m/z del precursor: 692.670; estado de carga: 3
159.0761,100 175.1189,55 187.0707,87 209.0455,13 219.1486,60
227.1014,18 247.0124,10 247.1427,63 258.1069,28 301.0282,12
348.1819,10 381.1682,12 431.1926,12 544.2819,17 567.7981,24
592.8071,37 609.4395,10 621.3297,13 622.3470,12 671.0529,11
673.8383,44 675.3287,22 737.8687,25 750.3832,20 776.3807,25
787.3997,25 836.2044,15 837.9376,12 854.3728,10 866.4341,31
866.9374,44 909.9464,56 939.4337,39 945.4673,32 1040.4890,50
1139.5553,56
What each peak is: 175.1189 = y1 +R, 621.3297 = y5, 750.3832 = y6 +E, 567.7981 = y9^2 +RID, 673.8383 = y11^2 +PD, 737.8687 = y12^2 +Q, 787.3997 = y13^2 +V, 837.9376 = y14^2 +T, 866.4341 = y15^2 +G, 909.9464 = y16^2 +S, 945.4673 = y17^2 +A, 187.0707 = b2 +DA, 258.1069 = b3 +A, 159.0761 = a2, 866.9374 = y15^2 iso1
Ranking:
#1 DAASGTVQPDRIDEALFDR (almost certain, 99%)
Mods: none; Molecular formula: C87H138N26O33; Intensity explained: 54%; Backbone bonds with an ion: 11 of 18; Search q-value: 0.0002; From protein: Isoprenyl transferase (ispU, A0A0K2GA60); Location: 170-188; Precursor neutral mass: 2074.988 Da

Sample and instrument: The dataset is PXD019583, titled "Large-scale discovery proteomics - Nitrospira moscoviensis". The sample was taken from Nitrospira moscoviensis. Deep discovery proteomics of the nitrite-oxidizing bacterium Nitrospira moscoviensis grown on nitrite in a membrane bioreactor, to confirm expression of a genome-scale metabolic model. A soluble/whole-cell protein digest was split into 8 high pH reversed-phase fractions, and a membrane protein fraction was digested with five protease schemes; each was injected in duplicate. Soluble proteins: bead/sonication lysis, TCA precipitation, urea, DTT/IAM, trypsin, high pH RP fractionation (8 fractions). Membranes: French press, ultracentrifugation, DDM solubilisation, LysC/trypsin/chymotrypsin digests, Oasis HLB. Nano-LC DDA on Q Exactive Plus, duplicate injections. Sample details: run type: fraction series; strain: M-1; genome: NZ_CP011801.1; material: cells; medium: NOB mineral salts medium with nitrite; setting: membrane bioreactor, steady state; extract: soluble protein fraction, high pH reversed-phase fractionated; fraction: high pH fraction 3. The sample was digested using trypsin.